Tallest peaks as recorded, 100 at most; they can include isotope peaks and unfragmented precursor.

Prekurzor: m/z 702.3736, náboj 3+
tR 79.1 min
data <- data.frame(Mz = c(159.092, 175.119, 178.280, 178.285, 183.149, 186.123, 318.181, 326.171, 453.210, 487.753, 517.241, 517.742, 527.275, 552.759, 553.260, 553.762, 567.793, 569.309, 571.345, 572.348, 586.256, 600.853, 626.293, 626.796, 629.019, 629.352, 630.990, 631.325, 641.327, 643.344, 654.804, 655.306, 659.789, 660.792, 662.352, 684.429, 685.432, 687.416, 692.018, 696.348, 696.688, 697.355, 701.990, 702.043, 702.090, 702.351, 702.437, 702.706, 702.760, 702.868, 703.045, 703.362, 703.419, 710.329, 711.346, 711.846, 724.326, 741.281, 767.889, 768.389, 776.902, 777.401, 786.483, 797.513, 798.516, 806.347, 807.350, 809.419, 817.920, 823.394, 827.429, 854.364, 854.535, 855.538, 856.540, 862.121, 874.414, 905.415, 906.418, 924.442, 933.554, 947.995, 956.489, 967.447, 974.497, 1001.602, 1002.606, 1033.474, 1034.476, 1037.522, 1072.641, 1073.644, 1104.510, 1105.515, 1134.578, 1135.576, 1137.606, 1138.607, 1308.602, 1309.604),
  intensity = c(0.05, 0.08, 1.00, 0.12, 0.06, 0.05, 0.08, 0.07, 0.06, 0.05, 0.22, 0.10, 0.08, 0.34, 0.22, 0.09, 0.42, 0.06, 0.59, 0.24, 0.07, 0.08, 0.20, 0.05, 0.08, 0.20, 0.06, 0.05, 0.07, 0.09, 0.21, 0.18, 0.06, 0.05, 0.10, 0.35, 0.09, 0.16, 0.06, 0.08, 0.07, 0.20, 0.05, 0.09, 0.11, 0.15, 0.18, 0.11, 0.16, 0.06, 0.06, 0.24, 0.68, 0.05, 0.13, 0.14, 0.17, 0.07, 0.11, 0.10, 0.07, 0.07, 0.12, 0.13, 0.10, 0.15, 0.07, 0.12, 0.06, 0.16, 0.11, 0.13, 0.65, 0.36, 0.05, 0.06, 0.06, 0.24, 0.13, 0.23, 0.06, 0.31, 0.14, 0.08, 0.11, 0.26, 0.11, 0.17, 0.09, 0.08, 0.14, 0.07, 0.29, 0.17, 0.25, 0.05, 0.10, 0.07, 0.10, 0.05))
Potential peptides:
1. AYFHTDAVQAFGLLPIDVK, 99%
Error: -0.2 ppm
Bonds covered: 8 of 18
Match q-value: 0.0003
Protein: Putative cysteine desulfurase IscS 1 (iscS1, O34599)
Organism: Bacillus subtilis
Residues whose order the peaks leave open: A1-A7, P15-K19
Assigned peaks:
internal-FGL 318.181
internal-PID 326.171
b8²⁺ 453.210
b9²⁺ 517.241
b9²⁺ M+1 517.742
b10²⁺ 552.759
b10²⁺ M+1 553.260
b10²⁺ M+2 553.762
y5 571.345
y5 M+1 572.348
y11²⁺ 600.853
b11²⁺ 626.293
b11²⁺ M+1 626.796
b12²⁺ 654.804
b12²⁺ M+1 655.306
y6 684.429
y6 M+1 685.432
b13²⁺ 711.346
b13²⁺ M+1 711.846
b14²⁺ 767.889
b14²⁺ M+1 768.389
y7 797.513
y7 M+1 798.516
b7 806.347
b7 M+1 807.350
y8 854.535
y8 M+1 855.538
y8 M+2 856.540
b8 905.415
b8 M+1 906.418
y9 1001.602
y9 M+1 1002.606
b9 1033.474
b9 M+1 1034.476
y10 1072.641
y10 M+1 1073.644
b10 1104.510
b10 M+1 1105.515
b12 1308.602
b12 M+1 1309.604

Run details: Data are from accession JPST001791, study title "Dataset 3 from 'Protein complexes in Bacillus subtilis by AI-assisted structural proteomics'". The analysed material came from Bacillus subtilis subsp. subtilis str. 168. Sample details: strain: 168; material: cells, soluble proteome; treatment: in-cell crosslinking with DSSO; extract: crosslinked peptides enriched by cation exchange and size exclusion chromatography. Enzyme used for proteolysis: trypsin. What were the spectra measured on? Orbitrap Fusion Lumos.